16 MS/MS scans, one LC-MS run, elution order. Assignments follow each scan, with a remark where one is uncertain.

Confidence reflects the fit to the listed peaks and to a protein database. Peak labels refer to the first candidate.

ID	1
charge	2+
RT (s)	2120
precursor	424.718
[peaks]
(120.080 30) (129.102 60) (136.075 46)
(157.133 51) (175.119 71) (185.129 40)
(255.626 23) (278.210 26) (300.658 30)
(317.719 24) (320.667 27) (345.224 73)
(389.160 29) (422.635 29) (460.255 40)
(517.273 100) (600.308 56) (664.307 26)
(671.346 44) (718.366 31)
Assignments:
  175.12 y1 +R
  345.22 y3 +GL
  460.26 y4 +N[Deamidated]
  517.27 y5 +G
  664.31 y6 +M[Oxidation]
  185.13 b2 +LA
  600.31 y6-64
  671.35 y7-64
  157.13 a2
Rank 1: LAM[Oxidation]GN[Deamidated]GLR, 98%
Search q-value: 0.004; Taxon: Mus musculus

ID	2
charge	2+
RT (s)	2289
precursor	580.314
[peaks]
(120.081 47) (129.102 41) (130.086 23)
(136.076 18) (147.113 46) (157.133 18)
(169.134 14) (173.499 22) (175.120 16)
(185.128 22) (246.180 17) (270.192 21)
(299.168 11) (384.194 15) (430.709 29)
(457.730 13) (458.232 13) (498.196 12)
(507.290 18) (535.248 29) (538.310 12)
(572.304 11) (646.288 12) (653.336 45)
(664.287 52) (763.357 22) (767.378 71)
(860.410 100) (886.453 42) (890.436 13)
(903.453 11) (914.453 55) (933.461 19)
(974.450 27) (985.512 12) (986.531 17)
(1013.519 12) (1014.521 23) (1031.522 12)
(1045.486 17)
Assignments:
  147.11 y1 +K
  246.18 y2 +V
  507.29 y4 +NF
  890.44 y8
  270.19 b2 +RI
  538.31 b5 +PGN
  653.34 b6 +N[Deamidated]
  767.38 b7 +N
  384.19 b7(2+)
  914.45 b8 +F
  457.73 b8(2+)
  1013.52 b9 +V
  129.10 y1-18
  130.09 y1-17
  886.45 a8
  498.20 internal-PGNN[Deamidated]N
  120.08 immonium F
  458.23 b8(2+) 13C
Rank 1: RIPGNN[Deamidated]NFVK, 98%
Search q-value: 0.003; Taxon: Mus musculus

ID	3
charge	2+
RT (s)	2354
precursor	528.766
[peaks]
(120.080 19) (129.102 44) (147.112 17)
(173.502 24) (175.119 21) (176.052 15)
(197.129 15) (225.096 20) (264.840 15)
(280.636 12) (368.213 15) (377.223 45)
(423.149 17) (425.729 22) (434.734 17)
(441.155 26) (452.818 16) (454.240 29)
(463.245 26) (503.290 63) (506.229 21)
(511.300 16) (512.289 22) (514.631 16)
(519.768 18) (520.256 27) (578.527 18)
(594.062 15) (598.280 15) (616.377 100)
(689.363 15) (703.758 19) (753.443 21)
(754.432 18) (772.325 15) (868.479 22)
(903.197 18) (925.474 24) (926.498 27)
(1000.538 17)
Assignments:
  175.12 y1 +R
  503.29 y4 +TNL
  616.38 y5 +L
  753.44 y6 +H
  377.22 y6(2+)
  434.73 y7(2+) +N[Deamidated]
  925.47 y8 +G
  463.25 y8(2+)
  441.16 b4
  368.21 y6-18(2+)
  425.73 y7-18(2+)
  454.24 y8-18(2+)
  423.15 b4-18
  519.77 parent-18(2+)
  520.26 parent-17(2+)
Rank 1: MGN[Deamidated]HLTNLR, 99%
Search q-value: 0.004

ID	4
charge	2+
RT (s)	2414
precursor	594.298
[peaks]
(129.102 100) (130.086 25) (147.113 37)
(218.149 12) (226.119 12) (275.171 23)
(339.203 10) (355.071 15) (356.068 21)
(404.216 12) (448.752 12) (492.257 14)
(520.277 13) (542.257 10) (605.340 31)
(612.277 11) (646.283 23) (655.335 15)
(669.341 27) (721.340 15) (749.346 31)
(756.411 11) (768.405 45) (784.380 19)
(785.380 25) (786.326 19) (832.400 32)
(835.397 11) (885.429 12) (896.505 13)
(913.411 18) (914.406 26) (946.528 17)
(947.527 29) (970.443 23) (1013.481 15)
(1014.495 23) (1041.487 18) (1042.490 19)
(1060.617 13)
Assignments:
  147.11 y1 +K
  218.15 y2 +A
  275.17 y3 +G
  404.22 y4 +E
  542.26 b4
  655.34 b5 +L
  784.38 b6 +E
  913.41 b7 +E
  970.44 b8 +G
  1041.49 b9 +A
  129.10 y1-18
  130.09 y1-17
  885.43 a7
  1042.49 b9 13C
Rank 1: [Formyl]-REEVLEEGAK, 60%

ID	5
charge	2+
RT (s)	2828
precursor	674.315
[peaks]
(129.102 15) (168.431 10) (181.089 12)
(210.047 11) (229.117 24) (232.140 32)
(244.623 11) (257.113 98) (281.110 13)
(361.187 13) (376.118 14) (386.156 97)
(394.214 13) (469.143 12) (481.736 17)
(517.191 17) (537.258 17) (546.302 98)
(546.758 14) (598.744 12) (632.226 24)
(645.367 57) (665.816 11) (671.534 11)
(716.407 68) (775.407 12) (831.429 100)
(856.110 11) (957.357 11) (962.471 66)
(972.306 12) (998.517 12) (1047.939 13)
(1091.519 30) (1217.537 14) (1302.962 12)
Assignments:
  232.14 y2 +GR
  361.19 y3 +E
  546.30 y5 +GK
  645.37 y6 +V
  716.41 y7 +A
  831.43 y8 +D
  962.47 y9 +M
  481.74 y9(2+)
  1091.52 y10 +E
  257.11 b2 +[Formyl]-EV
  386.16 b3 +E
  517.19 b4 +M
  632.23 b5 +D
  537.26 y10-18(2+)
  229.12 a2
  376.12 internal-EMD
Rank 1: [Formyl]-EVEMDAVGKEGR, 90%
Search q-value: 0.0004; Taxon: Mus musculus

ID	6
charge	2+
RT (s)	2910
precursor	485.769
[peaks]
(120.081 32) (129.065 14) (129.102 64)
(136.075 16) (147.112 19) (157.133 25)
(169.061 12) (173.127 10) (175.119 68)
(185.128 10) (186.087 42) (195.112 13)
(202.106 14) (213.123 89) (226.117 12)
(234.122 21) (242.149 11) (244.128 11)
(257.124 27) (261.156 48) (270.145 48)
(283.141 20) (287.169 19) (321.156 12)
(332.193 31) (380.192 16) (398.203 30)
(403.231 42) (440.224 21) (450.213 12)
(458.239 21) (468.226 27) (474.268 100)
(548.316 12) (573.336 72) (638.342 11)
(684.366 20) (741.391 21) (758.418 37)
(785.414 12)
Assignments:
  147.11 y1 +K
  261.16 y2 +N
  332.19 y3 +A
  403.23 y4 +A
  474.27 y5 +A
  573.34 y6 +V
  287.17 y6(2+)
  758.42 y8 +GQ
  213.12 b2 +[Formyl]-IA
  270.15 b3 +G
  398.20 b4 +Q
  129.10 y1-18
  244.13 y2-17
  684.37 y7-17
  741.39 y8-17
  195.11 b2-18
  380.19 b4-18
  185.13 a2
  242.15 a3
  129.07 internal-AG
  186.09 internal-GQ
  257.12 internal-AGQ
Rank 1: [Formyl]-IAGQVAAANK, 90%
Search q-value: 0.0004; Taxon: Mus musculus

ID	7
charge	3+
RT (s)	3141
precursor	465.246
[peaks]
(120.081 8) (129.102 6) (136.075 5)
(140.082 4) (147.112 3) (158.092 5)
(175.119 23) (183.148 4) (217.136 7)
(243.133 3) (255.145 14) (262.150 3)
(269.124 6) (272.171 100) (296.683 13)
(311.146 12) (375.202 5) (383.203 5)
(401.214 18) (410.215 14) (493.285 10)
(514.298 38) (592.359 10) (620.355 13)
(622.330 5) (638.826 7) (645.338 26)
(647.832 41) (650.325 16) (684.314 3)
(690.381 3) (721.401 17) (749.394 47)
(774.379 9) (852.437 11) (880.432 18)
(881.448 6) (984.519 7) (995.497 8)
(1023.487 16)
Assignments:
  175.12 y1 +R
  272.17 y2 +P
  401.21 y3 +E
  514.30 y4 +I
  645.34 y5 +M
  774.38 y6 +E
  984.52 y8 +PL
  647.83 y11(2+) +N[Ammonia-loss]GR
  410.22 b4
  620.36 b6 +PL
  749.39 b7 +E
  375.20 b7(2+)
  880.43 b8 +M
  158.09 y1-17
  255.15 y2-17
  383.20 y3-18
  638.83 y11-18(2+)
  592.36 a6
  721.40 a7
  852.44 a8
  243.13 internal-LE
  311.15 internal-N[Ammonia-loss]GR
Rank 1: VN[Ammonia-loss]GRPLEMIEPR, 70%

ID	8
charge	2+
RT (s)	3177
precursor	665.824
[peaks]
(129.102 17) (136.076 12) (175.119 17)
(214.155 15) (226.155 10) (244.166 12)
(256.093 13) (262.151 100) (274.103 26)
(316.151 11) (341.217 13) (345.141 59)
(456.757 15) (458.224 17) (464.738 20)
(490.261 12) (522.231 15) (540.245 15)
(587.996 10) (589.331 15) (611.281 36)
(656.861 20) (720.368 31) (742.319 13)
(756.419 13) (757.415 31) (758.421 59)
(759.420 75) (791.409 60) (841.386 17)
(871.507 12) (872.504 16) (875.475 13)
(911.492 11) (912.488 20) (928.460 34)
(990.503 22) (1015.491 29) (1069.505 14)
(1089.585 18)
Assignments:
  175.12 y1 +R
  262.15 y2 +S
  490.26 y4 +ID
  589.33 y5 +V
  720.37 y6 +M
  791.41 y7 +A
  928.46 y8 +H
  464.74 y8(2+)
  1015.49 y9 +S
  316.15 b3 +[Formyl]-SSL
  540.25 b5 +SH
  611.28 b6 +A
  742.32 b7 +M
  841.39 b8 +V
  1069.51 b10 +ID
  522.23 b5-18
Rank 1: [Formyl]-SSLSHAMVIDSR, 80%

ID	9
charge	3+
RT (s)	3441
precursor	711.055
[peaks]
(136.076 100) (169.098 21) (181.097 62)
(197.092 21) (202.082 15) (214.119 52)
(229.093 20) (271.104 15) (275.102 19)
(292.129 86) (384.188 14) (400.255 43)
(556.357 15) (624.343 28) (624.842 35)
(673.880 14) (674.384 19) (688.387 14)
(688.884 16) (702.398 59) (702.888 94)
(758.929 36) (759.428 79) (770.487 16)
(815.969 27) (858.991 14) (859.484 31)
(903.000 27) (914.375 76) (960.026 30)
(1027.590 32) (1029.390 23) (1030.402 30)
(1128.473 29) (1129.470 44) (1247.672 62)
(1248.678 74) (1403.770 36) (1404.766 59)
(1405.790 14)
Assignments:
  400.26 y4
  556.36 y5 +R
  770.49 y7 +TL
  1027.59 y9 +T[Formyl]Q
  1247.67 y11 +GY
  624.34 y11(2+)
  673.88 y12(2+) +V
  1403.77 y13 +G
  758.93 y14(2+) +I
  858.99 y16(2+) +SL
  214.12 b2 +VN
  197.09 b2-17
  136.08 immonium Y
  624.84 y11(2+) 13C
  674.38 y12(2+) 13C
  1248.68 y11 13C
  1404.77 y13 13C
Rank 1: VNNSSLIGVGYT[Formyl]QTLRPGVK, 85%
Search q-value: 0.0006; Taxon: Mus musculus

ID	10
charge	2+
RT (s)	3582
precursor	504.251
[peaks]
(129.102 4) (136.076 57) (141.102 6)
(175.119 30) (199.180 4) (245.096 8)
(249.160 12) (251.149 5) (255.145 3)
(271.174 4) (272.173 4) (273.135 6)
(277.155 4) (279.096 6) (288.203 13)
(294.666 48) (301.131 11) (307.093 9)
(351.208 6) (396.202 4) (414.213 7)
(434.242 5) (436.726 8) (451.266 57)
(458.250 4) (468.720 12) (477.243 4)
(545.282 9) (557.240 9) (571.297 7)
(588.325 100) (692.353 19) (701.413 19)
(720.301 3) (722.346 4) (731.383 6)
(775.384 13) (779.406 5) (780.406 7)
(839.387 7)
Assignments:
  175.12 y1 +R
  288.20 y2 +I
  451.27 y3 +Y
  588.33 y4 +H
  294.67 y4(2+)
  701.41 y5 +L
  351.21 y5(2+)
  307.09 b2 +[Formyl]-DY
  557.24 b4 +LH
  720.30 b5 +Y
  271.17 y2-17
  434.24 y3-17
  571.30 y4-17
  279.10 a2
  249.16 internal-YL-28
  251.15 internal-LH
  273.14 internal-HY-28
  277.16 internal-YL
  301.13 internal-HY
  414.21 internal-YLH
  136.08 immonium Y
Rank 1: [Formyl]-DYLHYIR, 85%
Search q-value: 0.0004

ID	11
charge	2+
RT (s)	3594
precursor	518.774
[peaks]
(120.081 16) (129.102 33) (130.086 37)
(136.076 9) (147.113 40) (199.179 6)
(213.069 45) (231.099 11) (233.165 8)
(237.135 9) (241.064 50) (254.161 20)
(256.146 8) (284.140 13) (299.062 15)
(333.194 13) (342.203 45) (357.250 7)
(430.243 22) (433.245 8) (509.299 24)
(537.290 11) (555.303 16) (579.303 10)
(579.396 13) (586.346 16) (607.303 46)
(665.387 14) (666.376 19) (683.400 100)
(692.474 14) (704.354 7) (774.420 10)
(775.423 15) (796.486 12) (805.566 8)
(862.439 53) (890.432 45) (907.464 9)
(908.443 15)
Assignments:
  147.11 y1 +K
  333.19 y2 +W
  430.24 y3 +P
  586.35 y4 +R
  683.40 y5 +P
  342.20 y5(2+)
  796.49 y6 +L
  241.06 b2 +C[Pyro-carbamidomethyl]P
  607.30 b5 +LPR
  704.35 b6 +P
  890.43 b7 +W
  129.10 y1-18
  130.09 y1-17
  666.38 y5-17
  213.07 a2
  579.30 a5
  862.44 a7
  254.16 internal-PR
  256.15 internal-PW-28
  284.14 internal-PW
  537.29 internal-PRPW
Rank 1: C[Pyro-carbamidomethyl]PLPRPWK, 75%

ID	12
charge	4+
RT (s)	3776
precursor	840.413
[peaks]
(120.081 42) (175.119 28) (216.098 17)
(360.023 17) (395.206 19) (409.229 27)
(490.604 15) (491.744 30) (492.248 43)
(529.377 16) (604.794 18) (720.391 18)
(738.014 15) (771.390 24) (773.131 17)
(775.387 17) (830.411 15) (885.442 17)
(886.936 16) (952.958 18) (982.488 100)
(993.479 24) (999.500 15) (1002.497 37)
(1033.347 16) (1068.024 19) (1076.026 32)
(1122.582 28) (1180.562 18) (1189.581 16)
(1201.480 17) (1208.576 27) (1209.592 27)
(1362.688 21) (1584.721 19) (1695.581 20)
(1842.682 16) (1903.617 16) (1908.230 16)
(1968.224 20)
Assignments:
  175.12 y1 +R
  409.23 y3 +PH
  771.39 y6 +SFQ
  885.44 y7 +N
  982.49 y8 +P
  491.74 y8(2+)
  1208.58 y10 +PE
  604.79 y10(2+)
  216.10 b2 +NT
  993.48 b17-17(2+)
  120.08 immonium F
  492.25 y8(2+) 13C
Rank 1: NTQFVLC[Carbamidomethyl]HYVVSRDPSVFPEPNSFQPHR with an M+1 precursor, 85%
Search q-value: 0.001; Taxon: Mus musculus

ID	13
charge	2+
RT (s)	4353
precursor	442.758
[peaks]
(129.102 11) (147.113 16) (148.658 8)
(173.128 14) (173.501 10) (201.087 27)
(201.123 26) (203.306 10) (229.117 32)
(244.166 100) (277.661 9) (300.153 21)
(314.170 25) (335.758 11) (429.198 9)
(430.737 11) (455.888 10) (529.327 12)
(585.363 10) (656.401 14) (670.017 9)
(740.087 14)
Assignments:
  147.11 y1 +K
  244.17 y2 +P
  585.36 y5 +ELV
  656.40 y6 +A
  229.12 b2 +[Formyl]-SI
  300.15 b3 +A
  429.20 b4 +E
  129.10 y1-18
  201.12 a2
  201.09 internal-AE
  314.17 internal-IAE
Rank 1: [Formyl]-SIAELVPK, 80% or S[Formyl]IAELVPK, 5%
Taxon: Mus musculus

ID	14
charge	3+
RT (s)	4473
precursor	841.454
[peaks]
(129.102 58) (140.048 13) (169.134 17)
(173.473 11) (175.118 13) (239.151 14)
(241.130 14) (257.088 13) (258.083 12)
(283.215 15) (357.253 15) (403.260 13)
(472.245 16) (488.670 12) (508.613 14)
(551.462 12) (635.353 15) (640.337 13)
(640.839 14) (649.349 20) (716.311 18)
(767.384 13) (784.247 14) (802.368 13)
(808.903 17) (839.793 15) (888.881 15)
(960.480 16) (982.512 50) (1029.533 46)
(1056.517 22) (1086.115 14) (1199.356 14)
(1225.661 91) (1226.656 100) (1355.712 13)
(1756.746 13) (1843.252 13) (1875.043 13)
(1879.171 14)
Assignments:
  175.12 y1 +R
  1029.53 y9
  1225.66 y11 +PV
  472.25 b4
  716.31 b6 +ED
  1056.52 b9 +VLQ
  649.35 b11(2+) +KL
  640.34 b11-18(2+)
  640.84 b11-17(2+)
  1226.66 y11 13C
Rank 1: [Formyl]-SLKDEDVLQKLPVGTTATLYFR, 30%

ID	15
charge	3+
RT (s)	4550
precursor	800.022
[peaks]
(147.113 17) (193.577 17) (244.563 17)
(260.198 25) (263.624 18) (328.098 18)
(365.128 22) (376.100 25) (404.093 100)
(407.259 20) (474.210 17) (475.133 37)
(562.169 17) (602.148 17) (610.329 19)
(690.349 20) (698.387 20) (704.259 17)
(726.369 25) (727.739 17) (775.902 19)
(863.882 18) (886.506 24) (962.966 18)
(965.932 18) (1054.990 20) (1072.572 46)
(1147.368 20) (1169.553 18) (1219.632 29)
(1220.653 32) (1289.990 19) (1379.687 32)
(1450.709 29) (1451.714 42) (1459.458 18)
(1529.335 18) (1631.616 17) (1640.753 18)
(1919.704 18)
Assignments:
  147.11 y1 +K
  260.20 y2 +L
  407.26 y3 +F
  886.51 y8
  1072.57 y10 +GE
  1219.63 y11 +F
  610.33 y11(2+)
  1379.69 y12 +C[Carbamidomethyl]
  690.35 y12(2+)
  1450.71 y13 +A
  404.09 b3 +C[Pyro-carbamidomethyl]EM
  475.13 b4 +A
  562.17 b5 +S
  698.39 y6-18
  1054.99 y20-17(2+)
  376.10 a3
  365.13 internal-C[Carbamidomethyl]FG
  1451.71 y13 13C
Rank 1: C[Pyro-carbamidomethyl]EMASTGEVAC[Carbamidomethyl]FGEGIHTAFLK, 70%

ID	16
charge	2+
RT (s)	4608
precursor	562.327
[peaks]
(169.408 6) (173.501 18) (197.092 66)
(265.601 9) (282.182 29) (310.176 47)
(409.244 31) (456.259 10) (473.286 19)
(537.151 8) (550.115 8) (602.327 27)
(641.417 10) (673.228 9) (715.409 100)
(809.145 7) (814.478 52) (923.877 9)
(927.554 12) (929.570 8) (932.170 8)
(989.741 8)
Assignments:
  473.29 y4
  602.33 y5 +E
  715.41 y6 +L
  814.48 y7 +V
  927.55 y8 +L
  197.09 b2 +[Formyl]-AP
  310.18 b3 +L
  409.24 b4 +V
  456.26 y4-17
  282.18 a3
Rank 1: [Formyl]-APLVLEQGLR, 85%
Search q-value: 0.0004; Taxon: Mus musculus

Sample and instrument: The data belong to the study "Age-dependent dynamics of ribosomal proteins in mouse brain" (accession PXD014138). Sample origin: Mus musculus. Sample conditions: strain: CD-1 IGS. Digestion protease: trypsin. What were the spectra measured on? Orbitrap Fusion.